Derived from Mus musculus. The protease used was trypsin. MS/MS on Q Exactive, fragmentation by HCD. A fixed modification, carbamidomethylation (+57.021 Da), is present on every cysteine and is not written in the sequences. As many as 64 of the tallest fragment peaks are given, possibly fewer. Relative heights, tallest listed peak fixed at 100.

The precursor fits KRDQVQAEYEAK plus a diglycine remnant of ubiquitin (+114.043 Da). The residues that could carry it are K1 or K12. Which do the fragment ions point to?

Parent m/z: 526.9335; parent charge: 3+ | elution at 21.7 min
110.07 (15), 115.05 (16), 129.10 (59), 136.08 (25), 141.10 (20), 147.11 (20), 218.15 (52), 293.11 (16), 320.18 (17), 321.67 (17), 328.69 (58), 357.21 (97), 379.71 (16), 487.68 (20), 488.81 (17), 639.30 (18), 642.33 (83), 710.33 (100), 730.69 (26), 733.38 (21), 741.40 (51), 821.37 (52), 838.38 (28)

y2 at 218.15, b4 at 642.33 and y6 at 710.33: consistent with K1, not with K12. site: K1 | peptide: K[GG]RDQVQAEYEAK.

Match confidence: very strong, 99%
Peak identities: 129.10 = y1-H2O | 136.08 = Y immonium | 147.11 = y1 | 218.15 = y2 | 293.11 = internal EY | 321.67 = b4++ | 639.30 = y5 | 642.33 = b4 | 710.33 = y6 | 741.40 = b5 | 821.37 = y7-NH3 | 838.38 = y7